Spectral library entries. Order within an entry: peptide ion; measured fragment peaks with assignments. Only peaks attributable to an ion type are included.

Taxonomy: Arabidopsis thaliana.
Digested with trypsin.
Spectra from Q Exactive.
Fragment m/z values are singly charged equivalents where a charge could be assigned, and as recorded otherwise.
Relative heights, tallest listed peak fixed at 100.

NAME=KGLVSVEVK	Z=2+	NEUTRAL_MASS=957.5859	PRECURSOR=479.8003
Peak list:
ion 129.102: 47 y1-H2O
ion 130.086: 17 y1-NH3
ion 147.112: 31 y1
ion 169.097: 4 b2-NH3
ion 186.123: 2 b2
ion 246.181: 30 y2
ion 282.180: 2 b3-NH3
ion 381.251: 2 b4-NH3
ion 398.275: 6 b4
ion 561.322: 17 y5
ion 584.373: 10 b6
ion 660.389: 11 y6
ion 713.416: 29 b7
ion 773.473: 6 y7
ion 830.495: 63 y8
ion 958.591: 100 parent
Probability: 99%